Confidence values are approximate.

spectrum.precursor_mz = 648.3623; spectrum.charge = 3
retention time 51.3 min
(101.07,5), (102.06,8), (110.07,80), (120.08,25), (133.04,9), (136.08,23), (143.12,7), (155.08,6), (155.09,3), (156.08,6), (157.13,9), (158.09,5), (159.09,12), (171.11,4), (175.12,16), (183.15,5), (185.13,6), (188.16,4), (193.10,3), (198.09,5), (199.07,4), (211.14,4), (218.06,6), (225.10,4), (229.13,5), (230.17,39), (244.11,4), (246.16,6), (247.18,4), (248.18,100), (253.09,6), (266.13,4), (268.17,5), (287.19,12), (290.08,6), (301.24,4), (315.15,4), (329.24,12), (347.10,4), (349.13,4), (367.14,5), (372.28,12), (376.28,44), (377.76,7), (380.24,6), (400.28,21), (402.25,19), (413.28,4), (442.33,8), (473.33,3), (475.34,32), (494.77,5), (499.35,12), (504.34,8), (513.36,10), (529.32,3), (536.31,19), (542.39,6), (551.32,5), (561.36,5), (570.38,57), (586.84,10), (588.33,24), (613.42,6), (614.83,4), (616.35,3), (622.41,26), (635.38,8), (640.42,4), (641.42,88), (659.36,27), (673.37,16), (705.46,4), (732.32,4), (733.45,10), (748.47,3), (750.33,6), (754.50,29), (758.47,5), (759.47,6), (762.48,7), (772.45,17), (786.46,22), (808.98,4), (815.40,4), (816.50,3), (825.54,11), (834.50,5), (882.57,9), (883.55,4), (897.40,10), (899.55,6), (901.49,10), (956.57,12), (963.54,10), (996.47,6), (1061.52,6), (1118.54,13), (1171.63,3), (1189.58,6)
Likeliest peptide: [TMT6plex]-VLGAALAGC[Carbamidomethyl]ELAWGVAR
Match confidence: confident
Runners-up: -
Modified residues: a TMT 6/10/11-plex tag on the N-terminus and carbamidomethylation on C9
Calculated mass: 1942.0661 Da
Matched intensity: 39%
Bond coverage: 15 of 16
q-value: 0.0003
Precursor neutral mass: 1942.065 Da
Fragment assignments: 175.12 -> y1, 246.16 -> y2, 402.25 -> y4, 588.33 -> y5, 659.36 -> y6, 772.45 -> y7, 901.49 -> y8, 1061.52 -> y9, 1118.54 -> y10, 1189.58 -> y11, 329.24 -> b1, 442.33 -> b2, 499.35 -> b3, 570.38 -> b4, 641.42 -> b5, 754.50 -> b6, 825.54 -> b7, 882.57 -> b8, 1171.63 -> b10, 158.09 -> y1-17, 229.13 -> y2-17, 301.24 -> a1, 542.39 -> a4, 613.42 -> a5, 315.15 -> internal AWG, 347.10 -> internal GC[Carbamidomethyl]E, 102.06 -> immonium E, 133.04 -> immonium C(cam), 159.09 -> immonium W, 230.17 -> whole tag

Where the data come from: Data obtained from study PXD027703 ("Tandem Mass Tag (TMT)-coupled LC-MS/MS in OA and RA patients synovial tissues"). Sampled organism(s): Homo sapiens. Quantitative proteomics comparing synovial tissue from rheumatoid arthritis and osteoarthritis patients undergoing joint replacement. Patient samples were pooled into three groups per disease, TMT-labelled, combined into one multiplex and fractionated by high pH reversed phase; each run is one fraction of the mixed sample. Experimental condition: run type: fraction series; material: synovial tissue; mixed groups: rheumatoid arthritis pools and osteoarthritis pools; extract: high pH reversed-phase peptide fraction. The digest was prepared with trypsin. Fragmentation: HCD; instrument: Q Exactive.